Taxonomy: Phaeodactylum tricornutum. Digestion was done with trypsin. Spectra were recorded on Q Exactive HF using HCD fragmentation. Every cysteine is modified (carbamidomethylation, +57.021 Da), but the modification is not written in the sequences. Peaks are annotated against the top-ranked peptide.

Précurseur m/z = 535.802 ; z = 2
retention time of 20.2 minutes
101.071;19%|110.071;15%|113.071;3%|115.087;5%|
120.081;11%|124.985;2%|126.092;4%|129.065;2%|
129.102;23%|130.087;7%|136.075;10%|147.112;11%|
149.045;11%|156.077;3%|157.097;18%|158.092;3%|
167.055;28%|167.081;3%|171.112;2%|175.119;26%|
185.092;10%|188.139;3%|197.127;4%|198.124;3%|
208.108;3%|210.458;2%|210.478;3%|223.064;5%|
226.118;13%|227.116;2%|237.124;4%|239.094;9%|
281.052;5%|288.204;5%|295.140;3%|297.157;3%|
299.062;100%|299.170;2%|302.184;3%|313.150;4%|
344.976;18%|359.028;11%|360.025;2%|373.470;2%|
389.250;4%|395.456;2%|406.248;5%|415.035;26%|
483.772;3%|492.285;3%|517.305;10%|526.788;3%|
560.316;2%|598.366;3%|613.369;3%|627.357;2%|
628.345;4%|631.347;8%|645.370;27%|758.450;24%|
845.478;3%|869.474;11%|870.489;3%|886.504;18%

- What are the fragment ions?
  175.119,y1 +R
288.204,y2 +L
389.250,y3 +T
517.305,y4 +Q
645.370,y5 +Q
758.450,y6 +I
886.504,y7 +Q
492.285,y8(2+) +P
185.092,b2 +SP
313.150,b3 +Q
158.092,y1-NH3
627.357,y5-H2O
628.345,y5-NH3
869.474,y7-NH3
483.772,y8-NH3(2+)
167.081,b2-H2O
295.140,b3-H2O
157.097,a2
101.071,immonium Q

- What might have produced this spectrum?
  SPQIQQTLR 0.99

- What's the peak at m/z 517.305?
  The ion y4 accounts for m/z 517.305: the last 4 residues (QTLR), charge 1+.